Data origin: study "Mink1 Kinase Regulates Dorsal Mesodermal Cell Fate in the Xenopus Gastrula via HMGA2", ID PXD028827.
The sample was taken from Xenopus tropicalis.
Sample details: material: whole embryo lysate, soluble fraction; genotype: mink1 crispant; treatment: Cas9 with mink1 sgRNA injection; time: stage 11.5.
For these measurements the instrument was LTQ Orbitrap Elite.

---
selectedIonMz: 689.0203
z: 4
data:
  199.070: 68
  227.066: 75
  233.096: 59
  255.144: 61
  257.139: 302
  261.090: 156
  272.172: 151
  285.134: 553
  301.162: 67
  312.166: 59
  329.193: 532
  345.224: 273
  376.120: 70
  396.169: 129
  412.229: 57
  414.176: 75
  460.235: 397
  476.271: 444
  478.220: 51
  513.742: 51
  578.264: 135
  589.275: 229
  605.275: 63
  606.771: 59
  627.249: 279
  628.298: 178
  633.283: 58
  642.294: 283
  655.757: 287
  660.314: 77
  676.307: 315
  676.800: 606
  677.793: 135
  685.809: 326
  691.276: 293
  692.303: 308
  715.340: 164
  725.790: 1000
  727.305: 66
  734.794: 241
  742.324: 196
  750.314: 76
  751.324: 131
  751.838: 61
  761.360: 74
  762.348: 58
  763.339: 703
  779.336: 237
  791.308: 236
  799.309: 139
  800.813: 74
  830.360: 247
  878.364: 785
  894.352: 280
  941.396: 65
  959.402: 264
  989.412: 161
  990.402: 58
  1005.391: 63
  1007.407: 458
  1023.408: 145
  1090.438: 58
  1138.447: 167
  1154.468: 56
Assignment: HFES[Phospho]TGRASAEGASM[Oxidation]MEDSSEMGPR
Posterior probability: 50%
Other possibilities: HFEST[Phospho]GRASAEGASMM[Oxidation]EDSSEMGPR, 25%; HFESTGRAS[Phospho]AEGASM[Oxidation]MEDSSEMGPR, 15%; HFEST[Phospho]GRASAEGASM[Oxidation]MEDSSEMGPR, 10%
Localization is not certain.
Precursor neutral mass: 2752.052 Da
Labelled peaks under the best match:
  233.096 ME-CO internal
  255.144 y2-NH3
  257.139 a2
  261.090 ME internal
  272.172 y2
  285.134 b2
  312.166 y3-NH3
  329.193 y3
  376.120 MED internal
  396.169 b3-H2O
  414.176 b3
  460.235 y4
  478.220 b9-H3PO4^2
  513.742 b10-H3PO4^2
  578.264 b11-H3PO4^2
  589.275 y5
  606.771 b12-H3PO4^2
  627.249 b11^2
  642.294 b13-H3PO4^2
  655.757 b12^2
  676.307 y6
  685.809 b14-H3PO4^2
  691.276 b13^2
  725.790 b14-H2O^2
  734.794 b14^2
  763.339 y7
  799.309 b15-H2O^2
  878.364 y8
  894.352 y17^2
  1007.407 y9
  1138.447 y10